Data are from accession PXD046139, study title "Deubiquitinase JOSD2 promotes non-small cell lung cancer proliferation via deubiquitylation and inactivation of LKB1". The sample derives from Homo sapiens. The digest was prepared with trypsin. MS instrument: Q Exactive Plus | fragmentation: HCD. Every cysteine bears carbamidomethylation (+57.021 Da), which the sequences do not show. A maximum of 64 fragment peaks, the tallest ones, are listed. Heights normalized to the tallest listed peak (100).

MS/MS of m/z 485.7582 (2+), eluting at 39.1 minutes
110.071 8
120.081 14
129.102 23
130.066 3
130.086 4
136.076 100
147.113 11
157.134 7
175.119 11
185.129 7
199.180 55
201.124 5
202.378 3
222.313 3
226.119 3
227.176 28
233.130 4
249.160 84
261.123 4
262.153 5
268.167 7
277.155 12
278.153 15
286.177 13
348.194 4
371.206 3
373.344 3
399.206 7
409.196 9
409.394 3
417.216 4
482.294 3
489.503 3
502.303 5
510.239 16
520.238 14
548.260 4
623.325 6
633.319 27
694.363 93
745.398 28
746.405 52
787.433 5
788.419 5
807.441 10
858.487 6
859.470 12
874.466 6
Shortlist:
  YIAITMMK: 99%
Mods: none; Calculated monoisotopic mass: 969.5027 Da; Precursor mass error: -0.9 ppm; Explained intensity: 57%; Cleavages seen: 7 of 7; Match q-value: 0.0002; Protein: E3 ubiquitin-protein ligase MYCBP2 (MYCBP2, O75592); Protein positions: 2370-2377; Measured neutral mass: 969.502 Da
Peak labels:
- y1-H2O, 129.102
- y1-NH3, 130.086
- imm. Y, 136.076
- y1, 147.113
- IA-CO internal, 157.134
- IA internal, 185.129
- a2, 249.160
- y2-NH3, 261.123
- AIT-H2O internal, 268.167
- b2, 277.155
- y2, 278.153
- AIT internal, 286.177
- b3, 348.194
- y3, 409.196
- AITM internal, 417.216
- y4, 510.239
- y5, 623.325
- y6, 694.363
- y7, 807.441